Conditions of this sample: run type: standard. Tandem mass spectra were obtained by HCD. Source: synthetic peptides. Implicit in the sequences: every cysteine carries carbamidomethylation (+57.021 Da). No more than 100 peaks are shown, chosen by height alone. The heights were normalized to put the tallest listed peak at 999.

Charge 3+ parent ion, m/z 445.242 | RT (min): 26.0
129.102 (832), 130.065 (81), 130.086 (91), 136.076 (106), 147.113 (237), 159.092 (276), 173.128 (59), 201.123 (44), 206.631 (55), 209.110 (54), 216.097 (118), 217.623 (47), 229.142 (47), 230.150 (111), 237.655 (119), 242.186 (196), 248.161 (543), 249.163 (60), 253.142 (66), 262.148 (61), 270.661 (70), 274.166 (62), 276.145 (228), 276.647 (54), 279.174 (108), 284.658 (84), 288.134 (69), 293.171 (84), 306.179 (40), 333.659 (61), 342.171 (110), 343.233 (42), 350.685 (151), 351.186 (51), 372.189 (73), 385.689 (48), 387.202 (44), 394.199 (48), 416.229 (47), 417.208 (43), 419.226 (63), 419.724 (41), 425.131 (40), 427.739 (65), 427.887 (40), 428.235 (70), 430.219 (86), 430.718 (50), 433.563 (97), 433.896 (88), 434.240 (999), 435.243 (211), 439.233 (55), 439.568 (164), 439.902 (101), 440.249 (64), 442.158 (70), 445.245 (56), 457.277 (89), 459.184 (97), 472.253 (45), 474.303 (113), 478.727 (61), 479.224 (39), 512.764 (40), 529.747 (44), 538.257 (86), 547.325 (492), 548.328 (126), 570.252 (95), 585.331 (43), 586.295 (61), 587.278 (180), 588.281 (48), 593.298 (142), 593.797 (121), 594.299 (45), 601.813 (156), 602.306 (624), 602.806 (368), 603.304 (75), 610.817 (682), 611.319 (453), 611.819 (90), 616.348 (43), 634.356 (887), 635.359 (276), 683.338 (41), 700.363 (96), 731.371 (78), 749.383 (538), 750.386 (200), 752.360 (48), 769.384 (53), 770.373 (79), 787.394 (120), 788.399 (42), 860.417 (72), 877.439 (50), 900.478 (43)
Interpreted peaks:
  147.113 y1
  248.161 y2
  434.240 y3
  217.623 y3++
  547.325 y4
  274.166 y4++
  634.356 y5
  749.383 y6
  877.439 y7
  610.817 y10++
  242.186 b2
  343.233 b3
  457.277 b4
  229.142 b4++
  585.331 b5
  293.171 b5++
  700.363 b6
  350.685 b6++
  787.394 b7
  394.199 b7++
  900.478 b8
  129.102 y1-H2O
  130.086 y1-NH3
  230.150 y2-H2O
  416.229 y3-H2O
  417.208 y3-NH3
  209.110 y3-NH3++
  616.348 y5-H2O
  731.371 y6-H2O
  860.417 y7-NH3
  430.219 y7-H2O++
  538.257 y9-NH3++
  601.813 y10-H2O++
  602.306 y10-NH3++
  440.249 b4-NH3
  284.658 b5-NH3++
  683.338 b6-NH3
  342.171 b6-NH3++
  769.384 b7-H2O
  770.373 b7-NH3
  385.689 b7-NH3++
  439.568 parent-NH3+++
  445.245 parent+++
  173.128 internal-SL-CO
  201.123 internal-SL
  216.097 internal-TN
  288.134 internal-WT
  387.202 internal-SLW
  459.184 internal-TNQD
  472.253 internal-KTNQ
  159.092 imm(W)
  249.163 y2 M+1
  351.186 b6++ M+1
  430.718 y7-H2O++ M+1
  435.243 y3 M+1
  439.902 parent-NH3+++ M+1
  548.328 y4 M+1
  602.806 y10-NH3++ M+1
  603.304 y10-NH3++ M+2
  611.319 y10++ M+1
  611.819 y10++ M+2
  635.359 y5 M+1
  750.386 y6 M+1
  788.399 b7 M+1
Hits:
- LKTNQDSLWTK - 99%
Formula: C59H96N16O19 | Monoisotopic mass: 1332.7038 Da | Matched intensity: 80%